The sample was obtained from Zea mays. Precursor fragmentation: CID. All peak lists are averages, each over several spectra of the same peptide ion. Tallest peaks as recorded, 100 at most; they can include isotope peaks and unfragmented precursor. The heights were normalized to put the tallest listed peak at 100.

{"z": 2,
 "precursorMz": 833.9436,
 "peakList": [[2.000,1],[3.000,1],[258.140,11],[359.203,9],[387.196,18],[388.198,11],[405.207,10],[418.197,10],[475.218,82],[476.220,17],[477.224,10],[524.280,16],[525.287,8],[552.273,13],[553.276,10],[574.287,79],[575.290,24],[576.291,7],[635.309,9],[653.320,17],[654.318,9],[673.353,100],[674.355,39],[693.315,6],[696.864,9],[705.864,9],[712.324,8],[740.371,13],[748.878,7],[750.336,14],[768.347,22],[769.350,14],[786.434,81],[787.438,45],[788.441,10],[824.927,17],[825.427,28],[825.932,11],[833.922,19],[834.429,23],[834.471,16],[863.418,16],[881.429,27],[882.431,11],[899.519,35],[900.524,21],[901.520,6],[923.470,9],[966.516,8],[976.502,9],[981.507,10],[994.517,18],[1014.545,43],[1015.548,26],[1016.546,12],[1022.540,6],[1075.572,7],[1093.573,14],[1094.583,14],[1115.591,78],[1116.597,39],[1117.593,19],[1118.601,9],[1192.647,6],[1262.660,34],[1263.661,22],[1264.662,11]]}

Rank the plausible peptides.
GISFFTDLLVVGENR (confidence 99%)

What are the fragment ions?
258.140: b(3)+; 387.196: b(4)-H2O+; 388.198: b(4)-H2O+ iso1; 405.207: b(4)+; 418.197: y(3)+; 475.218: y(4)+; 476.220: y(4)+ iso1; 477.224: internal-FTDL; 524.280: a(5)+; 525.287: a(5)+ iso1; 552.273: b(5)+; 574.287: y(5)+; 575.290: y(5)+ iso1; 576.291: y(5)+ iso2; 635.309: b(6)-H2O+; 653.320: b(6)+; 654.318: b(6)+ iso1; 673.353: y(6)+; 674.355: y(6)+ iso1; 740.371: y(13)-NH3++; 748.878: y(13)++; 750.336: b(7)-H2O+; 768.347: b(7)+; 769.350: b(7)+ iso1; 786.434: y(7)+; 787.438: y(7)+ iso1; 788.441: y(7)+ iso2; 824.927: precursor-H2O++; 825.427: precursor-NH3++; 825.932: precursor-NH3++ iso1; 833.922: precursor++; 834.429: precursor++ iso1; 863.418: b(8)-H2O+; 881.429: b(8)+; 882.431: b(8)+ iso1; 899.519: y(8)+; 900.524: y(8)+ iso1; 901.520: y(8)+ iso2; 966.516: a(9)+; 976.502: b(9)-H2O+; 994.517: b(9)+; 1014.545: y(9)+; 1015.548: y(9)+ iso1; 1016.546: y(9)+ iso2; 1075.572: b(10)-H2O+; 1093.573: b(10)+; 1094.583: b(10)+ iso1; 1115.591: y(10)+; 1116.597: y(10)+ iso1; 1117.593: y(10)+ iso2; 1118.601: y(10)+ iso3; 1192.647: b(11)+; 1262.660: y(11)+; 1263.661: y(11)+ iso1; 1264.662: y(11)+ iso2

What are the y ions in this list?
y3, y4, y5, y6, y7, y8, y9, y10, y11 and y13.

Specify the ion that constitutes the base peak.
The peak at m/z 673.353 is the ion y(6)+, which here means the last 6 residues (VVGENR), charge 1+.

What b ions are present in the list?
b3, b4, b5, b6, b7, b8, b9, b10 and b11.